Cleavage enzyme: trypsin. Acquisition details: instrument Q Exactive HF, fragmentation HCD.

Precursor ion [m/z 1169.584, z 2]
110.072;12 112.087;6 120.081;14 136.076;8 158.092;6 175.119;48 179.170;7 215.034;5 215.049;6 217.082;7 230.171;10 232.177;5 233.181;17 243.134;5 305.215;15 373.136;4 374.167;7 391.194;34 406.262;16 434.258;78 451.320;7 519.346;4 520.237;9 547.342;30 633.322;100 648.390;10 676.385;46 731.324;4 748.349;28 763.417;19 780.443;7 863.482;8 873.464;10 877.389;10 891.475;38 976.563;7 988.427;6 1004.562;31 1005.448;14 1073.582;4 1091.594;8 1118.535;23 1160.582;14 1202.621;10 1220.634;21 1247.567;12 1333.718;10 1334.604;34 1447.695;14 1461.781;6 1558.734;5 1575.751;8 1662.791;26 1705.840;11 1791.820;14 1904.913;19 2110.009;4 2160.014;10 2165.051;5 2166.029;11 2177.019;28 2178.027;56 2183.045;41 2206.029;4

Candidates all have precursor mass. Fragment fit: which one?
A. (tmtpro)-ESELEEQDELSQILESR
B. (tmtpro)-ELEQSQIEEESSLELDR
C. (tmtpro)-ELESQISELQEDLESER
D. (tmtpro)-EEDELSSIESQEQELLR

Candidate C: (tmtpro)-ELESQISELQEDLESER. The matched b and y ions number 6 for A, 9 for B, 26 for C and 3 for D.

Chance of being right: 0.99
Ions assigned:
R-NH3 immonium 112.087
y1-NH3 158.092
y1 175.119
internal-ES 217.082
internal-LE 243.134
cleaved tag 305.215
internal-QED 373.136
y3-NH3 374.167
y3 391.194
a1 406.262
b1 434.258
a2 519.346
y4 520.237
b2 547.342
y5 633.322
a3 648.390
b3 676.385
y6-NH3 731.324
y6 748.349
b4 763.417
a5 863.482
b5-H2O 873.464
y7 877.389
b5 891.475
a6 976.563
y8-NH3 988.427
b6 1004.562
y8 1005.448
b7-H2O 1073.582
b7 1091.594
y9 1118.535
precursor-H2O(2+) 1160.582
b8-H2O 1202.621
b8 1220.634
y10 1247.567
b9 1333.718
y11 1334.604
y12 1447.695
b10 1461.781
y13-NH3 1558.734
y13 1575.751
y14 1662.791
b12 1705.840
y15 1791.820
y16 1904.913